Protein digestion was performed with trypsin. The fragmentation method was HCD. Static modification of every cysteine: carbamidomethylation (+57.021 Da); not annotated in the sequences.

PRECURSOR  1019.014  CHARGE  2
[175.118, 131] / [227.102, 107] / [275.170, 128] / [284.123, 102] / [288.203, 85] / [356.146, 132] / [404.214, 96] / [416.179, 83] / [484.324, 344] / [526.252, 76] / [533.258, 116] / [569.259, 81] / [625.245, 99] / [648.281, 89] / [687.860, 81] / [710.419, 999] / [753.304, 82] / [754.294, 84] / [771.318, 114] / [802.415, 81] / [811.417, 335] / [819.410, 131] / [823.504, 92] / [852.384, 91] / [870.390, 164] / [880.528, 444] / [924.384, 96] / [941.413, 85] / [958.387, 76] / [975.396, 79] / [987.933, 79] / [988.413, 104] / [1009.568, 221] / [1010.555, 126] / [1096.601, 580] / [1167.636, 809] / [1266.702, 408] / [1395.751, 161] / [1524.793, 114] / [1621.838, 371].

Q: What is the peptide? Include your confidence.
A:
1. ATENPEQ[+0.9840]VASEGLPEPVLR	99%

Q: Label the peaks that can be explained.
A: 175.12 y1; 288.20 y2; 484.32 y4; 710.42 y6; 823.50 y7; 880.53 y8; 1009.57 y9; 1096.60 y10; 1167.64 y11; 1266.70 y12; 1395.75 y13; 1524.79 y14; 1621.84 y15; 811.42 y15++; 416.18 b4; 771.32 b7; 870.39 b8; 941.41 b9; 802.42 y15-H2O++; 284.12 b3-H2O; 625.25 b6-NH3; 753.30 b7-H2O; 754.29 b7-NH3; 852.38 b8-H2O; 924.38 b9-NH3; 227.10 internal PE; 356.15 internal PEQ[+0.9840]; 526.25 internal PEQ[+0.9840]VA

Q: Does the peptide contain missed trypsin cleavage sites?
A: The peptide contains none.